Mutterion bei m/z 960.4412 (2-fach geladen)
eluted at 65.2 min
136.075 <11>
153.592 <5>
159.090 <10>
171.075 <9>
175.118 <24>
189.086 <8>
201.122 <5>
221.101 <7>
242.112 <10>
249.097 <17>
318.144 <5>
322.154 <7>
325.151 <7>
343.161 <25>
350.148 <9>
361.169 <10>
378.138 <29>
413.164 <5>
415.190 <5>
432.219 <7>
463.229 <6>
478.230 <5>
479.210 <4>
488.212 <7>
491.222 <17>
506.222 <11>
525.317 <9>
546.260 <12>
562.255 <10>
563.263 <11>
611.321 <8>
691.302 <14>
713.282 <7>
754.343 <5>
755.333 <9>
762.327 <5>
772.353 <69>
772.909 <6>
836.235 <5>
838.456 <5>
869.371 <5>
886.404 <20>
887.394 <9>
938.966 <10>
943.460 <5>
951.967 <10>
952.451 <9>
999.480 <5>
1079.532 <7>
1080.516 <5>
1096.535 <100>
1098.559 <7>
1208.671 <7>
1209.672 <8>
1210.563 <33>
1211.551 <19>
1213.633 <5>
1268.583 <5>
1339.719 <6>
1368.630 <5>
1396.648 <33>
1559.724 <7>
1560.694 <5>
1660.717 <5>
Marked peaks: 1096.535 y9; 772.353 y6; 1396.648 y11; 1210.563 y10; 343.161 b4-H2O; 175.118 y1; 886.404 y7; 546.260 y4; 136.075 imm. Y; 506.222 b5-H2O; 242.112 b3-H2O; 361.169 b4; 159.090 imm. W; 755.333 y6-NH3; 171.075 b2-H2O; 350.148 YW internal; 189.086 b2; 322.154 YW-CO internal; 432.219 y3; 1559.724 y12; 754.343 y6-H2O; 999.480 y8; 869.371 y7-NH3; 415.190 y3-NH3
Sequence: STATYWNPLNPENQER [0.99]
Mods: none; Molecular formula: C83H122N24O29; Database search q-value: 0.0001; Source protein: ChrR-like cupin domain-containing protein (NITMOv2_2323, A0A0K2GCR3); Measured neutral mass: 1918.868 Da; Stretches of unproven order: S1-T2, A3-T4, P11-E12, Q14-E15

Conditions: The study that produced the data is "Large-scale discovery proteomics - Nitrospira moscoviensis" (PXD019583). Biological source: Nitrospira moscoviensis. Experimental condition: run type: fraction series; strain: M-1; genome: NZ_CP011801.1; material: cells; medium: NOB mineral salts medium with nitrite; setting: membrane bioreactor, steady state; extract: soluble protein fraction, high pH reversed-phase fractionated; fraction: high pH fraction 4. The digest was prepared with trypsin. The data come from Q Exactive.